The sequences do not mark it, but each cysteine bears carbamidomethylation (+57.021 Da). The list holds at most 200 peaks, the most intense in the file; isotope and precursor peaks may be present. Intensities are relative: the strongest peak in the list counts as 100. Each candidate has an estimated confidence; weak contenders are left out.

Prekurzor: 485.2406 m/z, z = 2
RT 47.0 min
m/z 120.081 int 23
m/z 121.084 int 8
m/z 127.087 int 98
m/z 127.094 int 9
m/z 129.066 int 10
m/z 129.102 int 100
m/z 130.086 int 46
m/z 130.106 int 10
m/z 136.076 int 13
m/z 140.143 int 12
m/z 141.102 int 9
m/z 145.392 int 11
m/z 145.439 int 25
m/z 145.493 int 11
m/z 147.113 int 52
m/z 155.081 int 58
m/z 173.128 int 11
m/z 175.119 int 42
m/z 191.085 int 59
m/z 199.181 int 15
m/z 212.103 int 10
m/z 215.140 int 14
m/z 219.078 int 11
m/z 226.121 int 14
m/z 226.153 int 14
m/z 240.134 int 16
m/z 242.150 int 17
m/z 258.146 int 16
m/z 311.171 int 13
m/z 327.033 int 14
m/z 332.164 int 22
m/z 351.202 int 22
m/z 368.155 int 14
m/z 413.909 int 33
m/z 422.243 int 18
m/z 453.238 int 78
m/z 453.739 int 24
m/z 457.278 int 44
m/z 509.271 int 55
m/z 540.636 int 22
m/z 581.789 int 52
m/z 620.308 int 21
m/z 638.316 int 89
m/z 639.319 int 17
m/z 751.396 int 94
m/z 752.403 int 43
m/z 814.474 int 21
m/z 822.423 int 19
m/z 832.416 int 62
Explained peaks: y1 +K 147.11 | y3 +GF 351.20 | y4 +A 422.24 | y5 +S 509.27 | y6 +E 638.32 | y7 +I 751.40 | y8 +A 822.42 | b2 +M[Oxidation]A 219.08 | b3 +I 332.16 | y1-H2O 129.10 | y1-NH3 130.09 | y6-H2O 620.31 | b2-CH4SO 155.08 | a2 191.09 | precursor-CH4SO(2+) 453.24 | Imm-F 120.08 | y1-H2O+i 130.11 | precursor-CH4SO(2+)+i 453.74 | y6+i 639.32 | y7+i 752.40
Possible identities:
  M[Oxidation]AIESAGFK - high, 99%
Precursor mass error: +3.0 ppm
Matched intensity: 57%
Bond coverage: 7 of 8
Measured neutral mass: 968.467 Da
Order not fixed by the main ion series: G7-F8

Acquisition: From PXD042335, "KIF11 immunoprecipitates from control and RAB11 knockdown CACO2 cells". Organism of origin: Homo sapiens. Anti-KIF11 immunoprecipitation with protein G agarose; SDS-PAGE, Sypro Ruby/Coomassie staining, gel slices pooled into high and low molecular weight samples; in-gel trypsin digestion, C18 desalting; LC-MS/MS on Q Exactive HF. Conditions of this sample: strain: Caco2; material: cell lysate immunoprecipitate; genotype: RAB11 knockdown; treatment: anti-KIF11 immunoprecipitation. Digestion was done with trypsin. Mass spectrometer: Q Exactive HF. Fragmentation method: HCD.